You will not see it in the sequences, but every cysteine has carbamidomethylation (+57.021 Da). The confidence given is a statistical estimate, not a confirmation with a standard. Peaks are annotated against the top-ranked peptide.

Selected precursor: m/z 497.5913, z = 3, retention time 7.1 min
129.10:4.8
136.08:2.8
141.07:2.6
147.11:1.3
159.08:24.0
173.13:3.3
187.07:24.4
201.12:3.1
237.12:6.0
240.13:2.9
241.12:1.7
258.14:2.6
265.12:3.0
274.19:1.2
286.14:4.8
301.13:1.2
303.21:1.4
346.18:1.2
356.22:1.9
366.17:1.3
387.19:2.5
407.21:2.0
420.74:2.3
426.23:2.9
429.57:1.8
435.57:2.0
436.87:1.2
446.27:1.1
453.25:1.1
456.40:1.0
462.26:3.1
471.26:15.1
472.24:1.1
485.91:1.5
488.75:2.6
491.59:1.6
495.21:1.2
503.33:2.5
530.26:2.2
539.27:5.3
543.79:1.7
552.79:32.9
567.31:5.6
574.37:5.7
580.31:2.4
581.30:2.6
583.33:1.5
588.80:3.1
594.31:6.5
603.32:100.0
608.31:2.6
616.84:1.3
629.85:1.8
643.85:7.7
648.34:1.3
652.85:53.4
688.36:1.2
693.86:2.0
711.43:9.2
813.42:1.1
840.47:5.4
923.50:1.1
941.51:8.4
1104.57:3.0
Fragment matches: 147.11 = y1, 303.21 = y2, 503.33 = y3, 574.37 = y4, 711.43 = y5, 356.22 = y5 2+, 840.47 = y6, 420.74 = y6 2+, 941.51 = y7, 471.26 = y7 2+, 1104.57 = y8, 552.79 = y8 2+, 603.32 = y9 2+, 652.85 = y10 2+, 435.57 = y10 3+, 688.36 = y11 2+, 187.07 = b2, 286.14 = b3, 387.19 = b4, 129.10 = y1-H2O, 923.50 = y7-H2O, 462.26 = y7-H2O 2+, 543.79 = y8-H2O 2+, 594.31 = y9-H2O 2+, 643.85 = y10-H2O 2+, 159.08 = a2, 258.14 = a3, 491.59 = prec-H2O 3+, 173.13 = VT-CO internal, 201.12 = VT internal, 237.12 = TY-CO internal, 265.12 = TY internal, 366.17 = TYT internal, 495.21 = TYTE internal, 136.08 = imm Y
ID: DAVTYTEHAK[Lactyl]RK (medium)

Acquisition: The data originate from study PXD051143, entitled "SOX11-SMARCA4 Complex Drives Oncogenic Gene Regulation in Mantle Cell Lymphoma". Taxonomy: Homo sapiens. Protease: trypsin. Acquired on Orbitrap Fusion Lumos with HCD.